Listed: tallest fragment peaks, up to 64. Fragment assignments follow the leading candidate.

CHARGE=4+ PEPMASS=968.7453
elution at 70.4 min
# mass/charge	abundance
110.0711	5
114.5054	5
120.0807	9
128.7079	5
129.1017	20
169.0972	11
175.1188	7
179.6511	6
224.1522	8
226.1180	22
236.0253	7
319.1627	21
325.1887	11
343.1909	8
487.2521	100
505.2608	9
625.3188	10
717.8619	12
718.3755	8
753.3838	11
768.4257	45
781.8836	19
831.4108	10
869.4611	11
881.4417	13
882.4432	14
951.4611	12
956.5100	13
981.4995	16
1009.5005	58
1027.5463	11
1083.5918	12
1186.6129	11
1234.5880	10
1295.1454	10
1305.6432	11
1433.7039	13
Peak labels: 319.1627: y3 +GDK, 487.2521: y5 +PA, 768.4257: y8 +PAI, 869.4611: y9 +T, 956.5100: y10 +S, 1027.5463: y11 +A, 343.1909: b2 +RW, 625.3188: b5 +GPQ, 753.3838: b7 +AG, 881.4417: b8 +Q, 1009.5005: b9 +Q, 505.2608: b9(2+), 1234.5880: b11 +PQ, 1305.6432: b12 +A, 1433.7039: b13 +Q, 129.1017: y1-18, 981.4995: a9, 169.0972: internal PA, 226.1180: internal PQ, 325.1887: internal PVQ, 120.0807: immonium F, 882.4432: b8 13C
Proposed sequence: RWGPQAGQQPQAQQVAGGKPVQAAFEEASTPAIPAGDK (confidence 0.90)
Formula: C169H263N51O54; Theoretical neutral mass: 3870.9401 Da; Precursor mass error: +3.1 ppm; Species: Toxoplasma gondii; Order not fixed by the main ion series: R1-W2, G3-Q5, A6-G7, P10-Q11, Q14-E27, P31-I33, P34-A35, G36-K38

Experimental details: Sample species: Toxoplasma gondii ME49. Sample details: strain: ME49; extract: in-gel tryptic digest. Cleaved with trypsin. Instrument: Orbitrap Eclipse.